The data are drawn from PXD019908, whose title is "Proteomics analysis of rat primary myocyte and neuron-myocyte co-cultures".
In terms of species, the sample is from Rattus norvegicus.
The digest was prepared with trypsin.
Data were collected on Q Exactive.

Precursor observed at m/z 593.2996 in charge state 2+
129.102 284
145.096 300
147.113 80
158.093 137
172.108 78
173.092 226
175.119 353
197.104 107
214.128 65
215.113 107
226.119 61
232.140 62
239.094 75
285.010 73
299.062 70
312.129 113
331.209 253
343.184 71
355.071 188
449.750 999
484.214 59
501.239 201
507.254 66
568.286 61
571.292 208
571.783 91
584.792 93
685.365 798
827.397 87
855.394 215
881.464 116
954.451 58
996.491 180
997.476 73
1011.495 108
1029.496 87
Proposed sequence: TADGRPQEVGR
Est. probability: 99%
Modified residues: none; Monoisotopic mass: 1184.5898 Da; Error: -4.3 ppm; From protein: Integrin subunit alpha 5 (Itga5, A0A8I6A7G7); Protein positions: 403-413; Observed mass: 1184.585 Da
Peaks accounted for: 145.096 -> a2; 158.093 -> y1-17; 173.092 -> b2; 175.119 -> y1; 214.128 -> y2-18; 215.113 -> y2-17; 226.119 -> internal PQ; 232.140 -> y2; 331.209 -> y3; 343.184 -> y6^2; 449.750 -> y8^2; 484.214 -> b5-17; 501.239 -> b5; 507.254 -> y9^2; 571.292 -> y5-17; 584.792 -> precursor-17^2; 685.365 -> y6; 827.397 -> a8; 855.394 -> b8; 881.464 -> y8-17; 954.451 -> b9; 996.491 -> y9-17; 1011.495 -> b10